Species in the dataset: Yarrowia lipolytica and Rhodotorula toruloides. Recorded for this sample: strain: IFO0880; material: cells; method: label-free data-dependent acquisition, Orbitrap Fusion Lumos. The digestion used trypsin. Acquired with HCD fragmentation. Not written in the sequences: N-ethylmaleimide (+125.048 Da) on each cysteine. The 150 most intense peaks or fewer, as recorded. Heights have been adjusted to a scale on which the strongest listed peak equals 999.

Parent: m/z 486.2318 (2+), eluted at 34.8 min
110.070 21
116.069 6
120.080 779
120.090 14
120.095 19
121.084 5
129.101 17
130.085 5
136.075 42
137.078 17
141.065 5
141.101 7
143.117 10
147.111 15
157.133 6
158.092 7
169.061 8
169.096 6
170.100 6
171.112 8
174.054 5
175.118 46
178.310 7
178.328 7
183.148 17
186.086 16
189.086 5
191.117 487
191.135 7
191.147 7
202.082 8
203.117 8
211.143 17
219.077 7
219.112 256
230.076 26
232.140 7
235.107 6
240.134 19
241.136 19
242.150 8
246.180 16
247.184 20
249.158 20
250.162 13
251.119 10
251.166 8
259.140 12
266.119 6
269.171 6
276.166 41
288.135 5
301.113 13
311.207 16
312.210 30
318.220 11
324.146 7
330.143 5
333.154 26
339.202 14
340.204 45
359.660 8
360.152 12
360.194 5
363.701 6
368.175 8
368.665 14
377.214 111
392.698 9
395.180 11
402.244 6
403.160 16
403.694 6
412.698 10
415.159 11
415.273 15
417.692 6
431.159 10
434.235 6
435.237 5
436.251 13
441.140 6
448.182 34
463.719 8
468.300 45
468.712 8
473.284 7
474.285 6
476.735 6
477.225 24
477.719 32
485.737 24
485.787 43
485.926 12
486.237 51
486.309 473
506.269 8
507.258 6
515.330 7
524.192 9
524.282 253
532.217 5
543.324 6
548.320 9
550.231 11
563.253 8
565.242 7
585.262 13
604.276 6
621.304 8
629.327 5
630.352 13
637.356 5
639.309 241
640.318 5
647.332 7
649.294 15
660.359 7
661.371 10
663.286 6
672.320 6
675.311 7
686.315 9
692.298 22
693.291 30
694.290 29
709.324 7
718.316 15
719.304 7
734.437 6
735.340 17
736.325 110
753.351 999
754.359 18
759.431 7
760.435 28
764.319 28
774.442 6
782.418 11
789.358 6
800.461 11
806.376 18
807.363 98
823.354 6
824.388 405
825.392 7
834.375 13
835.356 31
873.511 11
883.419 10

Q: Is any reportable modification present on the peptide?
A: Nope.

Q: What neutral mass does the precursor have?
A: In daltons, 970.449, from (m/z − 1.00728) × 2.

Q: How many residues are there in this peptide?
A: Its length is 8 residues.

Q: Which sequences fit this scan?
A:
1. FANDFTTR, secure, 99%

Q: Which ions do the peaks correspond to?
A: 120.08 immonium F, 121.08 immonium F isotope, 158.09 y1-17, 175.12 y1, 186.09 internal AN, 191.12 a2, 202.08 internal ND-28, 219.11 b2, 230.08 internal ND, 259.14 y2-17, 276.17 y2, 301.11 internal AND, 333.15 b3, 368.18 y6-18^2+, 368.67 y6-17^2+, 377.21 y3, 403.69 y7-18^2+, 412.70 y7^2+, 431.16 b4-17, 448.18 b4, 477.23 p-18^2+, 477.72 p-17^2+, 506.27 y4-18, 507.26 y4-17, 524.28 y4, 621.30 y5-18, 639.31 y5, 640.32 y5 isotope, 735.34 y6-18, 736.33 y6-17, 753.35 y6, 754.36 y6 isotope, 806.38 y7-18, 807.36 y7-17, 824.39 y7, 825.39 y7 isotope

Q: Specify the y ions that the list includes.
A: y1, y2, y3, y4, y5, y6 and y7.

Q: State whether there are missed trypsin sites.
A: There are none.